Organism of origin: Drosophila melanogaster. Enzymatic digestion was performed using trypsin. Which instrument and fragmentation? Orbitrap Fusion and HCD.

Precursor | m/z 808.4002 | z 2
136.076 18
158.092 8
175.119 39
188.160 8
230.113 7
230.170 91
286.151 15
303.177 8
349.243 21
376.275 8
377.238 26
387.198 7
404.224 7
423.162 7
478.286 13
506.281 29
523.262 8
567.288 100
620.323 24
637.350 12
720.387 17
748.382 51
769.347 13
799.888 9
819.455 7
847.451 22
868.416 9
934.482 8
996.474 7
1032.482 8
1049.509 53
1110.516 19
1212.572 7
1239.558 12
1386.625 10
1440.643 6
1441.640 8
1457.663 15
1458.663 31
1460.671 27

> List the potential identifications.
{"(+229.16)-FENQVSDYTQR": "99%"}

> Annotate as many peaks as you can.
136.076  Y immonium
158.092  y(1)-17
175.119  y(1)
230.113  TQ internal
230.170  cleaved tag
286.151  y(2)-17
303.177  y(2)
349.243  a(1)
377.238  b(1)
387.198  y(3)-17
404.224  y(3)
478.286  a(2)
506.281  b(2)
567.288  y(4)
620.323  b(3)
720.387  a(4)
748.382  b(4)
769.347  y(6)
799.888  p-17(2+)
819.455  a(5)
847.451  b(5)
868.416  y(7)
934.482  b(6)
996.474  y(8)
1032.482  b(7)-17
1049.509  b(7)
1110.516  y(9)
1212.572  b(8)
1239.558  y(10)

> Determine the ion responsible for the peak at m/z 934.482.
m/z 934.482, ion b(6), the first 6 residues (FENQVS), charge 1+.

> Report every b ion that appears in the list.
b1, b2, b3, b4, b5, b6, b7 and b8.

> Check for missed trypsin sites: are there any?
No missed sites.